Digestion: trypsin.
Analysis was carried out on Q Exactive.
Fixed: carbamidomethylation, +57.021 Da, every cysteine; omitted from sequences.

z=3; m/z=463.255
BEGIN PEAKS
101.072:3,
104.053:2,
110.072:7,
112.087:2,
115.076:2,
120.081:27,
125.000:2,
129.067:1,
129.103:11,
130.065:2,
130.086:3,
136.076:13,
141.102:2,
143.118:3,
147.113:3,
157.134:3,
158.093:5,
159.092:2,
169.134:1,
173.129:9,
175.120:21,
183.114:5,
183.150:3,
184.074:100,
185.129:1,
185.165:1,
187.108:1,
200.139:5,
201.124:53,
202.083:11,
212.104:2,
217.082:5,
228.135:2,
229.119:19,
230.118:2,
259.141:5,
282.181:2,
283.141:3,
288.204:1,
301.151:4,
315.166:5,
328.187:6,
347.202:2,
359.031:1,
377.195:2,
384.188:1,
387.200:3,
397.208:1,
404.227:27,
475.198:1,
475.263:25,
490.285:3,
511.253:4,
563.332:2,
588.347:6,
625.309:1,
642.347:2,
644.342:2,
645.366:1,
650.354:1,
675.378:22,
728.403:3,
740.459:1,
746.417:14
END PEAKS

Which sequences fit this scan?
DLVSNIASLAGATR - 99%

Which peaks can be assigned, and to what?
101.072 (int AG-CO), 112.087 (imm. R-NH3), 129.067 (int AG), 157.134 (int IA-CO), 158.093 (y1-NH3), 175.120 (y1), 184.074 (int SN-H2O), 185.129 (int IA), 187.108 (int VS), 200.139 (int NI-CO), 201.124 (a2), 202.083 (int SN), 228.135 (int NI), 229.119 (b2), 259.141 (y2-NH3), 283.141 (int VSN-H2O), 301.151 (int VSN), 315.166 (int SNI), 328.187 (b3), 347.202 (y3), 387.200 (y4-NH3), 397.208 (b4-H2O), 404.227 (y4), 475.263 (y5), 511.253 (b5-H2O), 588.347 (y6), 642.347 (b6), 675.378 (y7), 728.403 (y8-H2O), 746.417 (y8)

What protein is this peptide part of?
Peptidase A1 domain-containing protein (NCU00249, Q7RZW2), residues 310 to 323.

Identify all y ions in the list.
y1, y3, y4, y5, y6, y7 and y8.

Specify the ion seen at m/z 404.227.
m/z 404.227 is labelled y4, which refers to the last 4 residues (GATR), charge 1+.